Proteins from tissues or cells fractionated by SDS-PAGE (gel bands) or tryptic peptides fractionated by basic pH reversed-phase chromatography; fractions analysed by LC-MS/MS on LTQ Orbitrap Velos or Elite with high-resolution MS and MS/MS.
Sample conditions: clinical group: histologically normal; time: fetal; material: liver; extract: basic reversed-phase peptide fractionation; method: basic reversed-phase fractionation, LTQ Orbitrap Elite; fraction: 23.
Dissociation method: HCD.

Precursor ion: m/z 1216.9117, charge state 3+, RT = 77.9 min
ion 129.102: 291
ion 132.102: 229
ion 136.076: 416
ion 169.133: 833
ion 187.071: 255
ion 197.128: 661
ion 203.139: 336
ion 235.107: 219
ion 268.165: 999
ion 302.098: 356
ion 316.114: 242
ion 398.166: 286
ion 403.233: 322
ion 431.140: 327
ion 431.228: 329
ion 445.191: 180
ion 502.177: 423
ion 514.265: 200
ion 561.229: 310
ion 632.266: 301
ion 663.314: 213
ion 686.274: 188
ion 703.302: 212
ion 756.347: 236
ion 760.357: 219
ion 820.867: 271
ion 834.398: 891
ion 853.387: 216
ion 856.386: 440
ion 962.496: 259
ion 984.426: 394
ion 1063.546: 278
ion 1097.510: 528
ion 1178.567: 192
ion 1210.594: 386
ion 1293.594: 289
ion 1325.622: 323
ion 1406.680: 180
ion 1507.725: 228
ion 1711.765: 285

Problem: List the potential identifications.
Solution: KKDYC(cam)GTMIIDGEEAPVAYTLDDTKPEGNYAAI
P(correct): 0.99

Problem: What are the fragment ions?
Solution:
132.102: y1
203.139: y2
834.398: y8
962.496: y9
1063.546: y10
1178.567: y11
1293.594: y12
1406.680: y13
1507.725: y14
129.102: b2^2
853.387: b7
984.426: b8
1097.510: b9
1210.594: b10
1325.622: b11
663.314: b11^2
756.347: b13^2
820.867: b14^2
1711.765: b15
856.386: b15^2
169.133: PV-CO internal
187.071: GE internal
197.128: PV internal
235.107: AY internal
268.165: APV internal
302.098: DGE internal
316.114: GEE internal
398.166: PEGN internal
431.140: DGEE internal
431.228: PVAY internal
445.191: TLDD internal
561.229: PEGNY internal
632.266: PEGNYA internal
136.076: immonium Y

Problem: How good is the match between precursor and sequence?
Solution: m/z calculated: 1216.9077. Resulting error: +3.3 ppm.

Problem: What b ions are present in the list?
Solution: b2, b7, b8, b9, b10, b11, b13, b14 and b15.

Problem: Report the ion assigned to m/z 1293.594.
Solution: m/z 1293.594, ion y12, the last 12 residues (DDTKPEGNYAAI), charge 1+.